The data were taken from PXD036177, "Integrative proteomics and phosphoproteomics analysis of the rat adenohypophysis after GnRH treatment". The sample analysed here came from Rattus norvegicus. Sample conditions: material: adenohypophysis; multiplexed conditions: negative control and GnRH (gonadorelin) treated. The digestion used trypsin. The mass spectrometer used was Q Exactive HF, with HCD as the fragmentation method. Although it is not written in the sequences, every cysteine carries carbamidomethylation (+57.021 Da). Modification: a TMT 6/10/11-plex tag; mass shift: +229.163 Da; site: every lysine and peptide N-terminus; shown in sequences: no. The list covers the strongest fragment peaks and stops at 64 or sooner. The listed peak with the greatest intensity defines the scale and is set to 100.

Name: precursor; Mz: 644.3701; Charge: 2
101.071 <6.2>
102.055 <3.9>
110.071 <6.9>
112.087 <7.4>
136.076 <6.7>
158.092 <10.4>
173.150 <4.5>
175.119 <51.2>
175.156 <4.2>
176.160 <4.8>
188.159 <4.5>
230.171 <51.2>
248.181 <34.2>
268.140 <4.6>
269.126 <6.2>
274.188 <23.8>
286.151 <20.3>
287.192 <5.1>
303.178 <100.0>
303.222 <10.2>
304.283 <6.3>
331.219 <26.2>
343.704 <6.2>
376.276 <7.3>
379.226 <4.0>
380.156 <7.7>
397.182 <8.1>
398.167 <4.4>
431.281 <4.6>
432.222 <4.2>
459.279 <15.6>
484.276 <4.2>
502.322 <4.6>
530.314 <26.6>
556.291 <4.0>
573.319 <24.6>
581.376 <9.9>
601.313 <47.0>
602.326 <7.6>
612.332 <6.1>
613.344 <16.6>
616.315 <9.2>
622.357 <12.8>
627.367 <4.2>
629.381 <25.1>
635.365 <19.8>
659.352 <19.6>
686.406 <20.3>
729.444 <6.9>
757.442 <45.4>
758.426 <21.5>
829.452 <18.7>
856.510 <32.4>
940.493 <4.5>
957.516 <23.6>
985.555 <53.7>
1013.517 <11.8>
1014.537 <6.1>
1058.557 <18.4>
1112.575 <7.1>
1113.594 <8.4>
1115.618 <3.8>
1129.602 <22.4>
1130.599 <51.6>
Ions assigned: 175.119 -> y1; 303.178 -> y2; 432.222 -> y3; 602.326 -> y5; 659.352 -> y6; 758.426 -> y7; 829.452 -> y8; 957.516 -> y9; 331.219 -> b1; 459.279 -> b2; 530.314 -> b3; 629.381 -> b4; 686.406 -> b5; 757.442 -> b6; 856.510 -> b7; 985.555 -> b8; 158.092 -> y1-NH3; 286.151 -> y2-NH3; 940.493 -> y9-NH3; 303.222 -> a1; 431.281 -> a2; 502.322 -> a3; 729.444 -> a6; 635.365 -> precursor-H2O 2+; 101.071 -> Q immonium; 102.055 -> E immonium; 112.087 -> R-NH3 immonium; 230.171 -> tag ion
Putative peptide: TQAVGAVEQR (prob. 0.90)
Modified residues: only the fixed ones
Precursor error: +8.6 ppm
Backbone bonds with an ion: 9 of 9
From protein: Protein KTI12 homolog (Kti12, Q5I0L7)
Protein positions: 144-153
Residues the ladder does not order: none